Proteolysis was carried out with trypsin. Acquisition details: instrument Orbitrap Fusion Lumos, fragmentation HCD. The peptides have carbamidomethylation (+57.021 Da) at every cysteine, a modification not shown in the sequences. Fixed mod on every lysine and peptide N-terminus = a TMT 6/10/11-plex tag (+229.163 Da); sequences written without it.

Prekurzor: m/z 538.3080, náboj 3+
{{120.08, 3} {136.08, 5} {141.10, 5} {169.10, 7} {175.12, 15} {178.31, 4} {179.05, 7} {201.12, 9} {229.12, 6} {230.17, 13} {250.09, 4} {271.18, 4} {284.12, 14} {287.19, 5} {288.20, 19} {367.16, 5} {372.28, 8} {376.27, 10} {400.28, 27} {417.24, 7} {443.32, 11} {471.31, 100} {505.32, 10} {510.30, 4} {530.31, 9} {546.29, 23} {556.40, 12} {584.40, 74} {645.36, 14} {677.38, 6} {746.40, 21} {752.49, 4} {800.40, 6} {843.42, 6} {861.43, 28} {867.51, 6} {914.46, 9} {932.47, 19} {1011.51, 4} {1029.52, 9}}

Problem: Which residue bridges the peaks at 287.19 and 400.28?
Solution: gap=113.09; residue=leucine or isoleucine (L/I); residue mass=113.08

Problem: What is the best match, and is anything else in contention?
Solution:
1) GIALPADTVEELR - 0.99

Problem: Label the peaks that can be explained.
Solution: 141.10 is PA-28 internal | 169.10 is PA internal | 175.12 is y1 | 201.12 is TV internal | 229.12 is VE internal | 230.17 is tag ion | 271.18 is y2-17 | 284.12 is PAD internal | 287.19 is b1 | 288.20 is y2 | 372.28 is a2 | 400.28 is b2 | 417.24 is y3 | 443.32 is a3 | 471.31 is b3 | 546.29 is y4 | 556.40 is a4 | 584.40 is b4 | 645.36 is y5 | 746.40 is y6 | 752.49 is b6 | 843.42 is y7-18 | 861.43 is y7 | 867.51 is b7 | 914.46 is y8-18 | 932.47 is y8 | 1011.51 is y9-18 | 1029.52 is y9

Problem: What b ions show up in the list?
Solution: b1, b2, b3, b4, b6 and b7.

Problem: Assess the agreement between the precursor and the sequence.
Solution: By calculation the m/z is 538.3084, which means an error of -0.8 ppm.

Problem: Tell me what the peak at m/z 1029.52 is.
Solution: m/z 1029.52 = y9; the last 9 residues (PADTVEELR), charge 1+.

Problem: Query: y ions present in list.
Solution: y1, y2, y3, y4, y5, y6, y7, y8 and y9.